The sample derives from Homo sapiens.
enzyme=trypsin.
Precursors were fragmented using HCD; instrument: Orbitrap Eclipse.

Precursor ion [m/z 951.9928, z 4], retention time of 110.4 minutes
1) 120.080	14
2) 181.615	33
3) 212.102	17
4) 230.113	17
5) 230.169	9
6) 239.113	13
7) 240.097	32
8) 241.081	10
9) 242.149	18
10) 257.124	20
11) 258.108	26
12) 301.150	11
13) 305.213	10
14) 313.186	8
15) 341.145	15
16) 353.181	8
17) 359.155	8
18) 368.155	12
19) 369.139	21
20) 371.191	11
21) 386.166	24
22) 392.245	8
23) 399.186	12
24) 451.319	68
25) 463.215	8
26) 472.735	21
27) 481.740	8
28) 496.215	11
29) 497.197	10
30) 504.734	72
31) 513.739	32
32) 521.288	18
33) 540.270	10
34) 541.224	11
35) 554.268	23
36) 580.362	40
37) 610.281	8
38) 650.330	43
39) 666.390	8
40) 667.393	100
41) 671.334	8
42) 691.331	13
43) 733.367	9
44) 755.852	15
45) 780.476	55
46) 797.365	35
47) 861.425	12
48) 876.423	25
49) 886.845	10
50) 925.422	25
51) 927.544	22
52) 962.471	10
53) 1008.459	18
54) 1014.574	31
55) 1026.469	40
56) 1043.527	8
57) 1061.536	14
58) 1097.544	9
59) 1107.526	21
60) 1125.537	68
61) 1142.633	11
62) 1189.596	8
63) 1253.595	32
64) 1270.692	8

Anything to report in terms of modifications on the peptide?
Yes. To report: a TMTpro tag on the N-terminus, oxidation on M4 and a TMTpro tag on K27.

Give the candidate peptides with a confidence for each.
(+304.21)-SEEM(+15.99)QTVQQEQLLQETQALQQSFLSEK(+304.21) (confidence 99%)

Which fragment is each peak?
y1 at 451.319; y2 at 580.362; y3 at 667.393; y4 at 780.476; y5 at 927.544; y6 at 1014.574; y7 at 1142.633; y8 at 1270.692; b1 at 392.245; b2 at 521.288; b3 at 650.330; b4 at 797.365; b5 at 925.422; b6 at 1026.469; b7 at 1125.537; b8 at 1253.595; b4-CH4SO at 733.367; b5-CH4SO at 861.425; b6-CH4SO at 962.471; b6-H2O at 1008.459; b7-CH4SO at 1061.536; b7-H2O at 1107.526; b8-CH4SO at 1189.596; a7 at 1097.544; internal QT-H2O at 212.102; internal QT at 230.113; internal QE-H2O at 240.097; internal QL at 242.149; internal QQ at 257.124; internal QE at 258.108; internal TQA at 301.150; internal QAL at 313.186; internal QET-H2O at 341.145; internal EQL-H2O at 353.181; internal QET at 359.155; internal QQE-H2O at 368.155; internal EQL at 371.191; internal QQE at 386.166; F immonium at 120.080; intact tag at 305.213

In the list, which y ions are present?
y1, y2, y3, y4, y5, y6, y7 and y8.

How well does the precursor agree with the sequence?
+1.0 ppm, based on a calculated m/z of 951.9919.

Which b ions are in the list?
b1, b2, b3, b4, b5, b6, b7 and b8.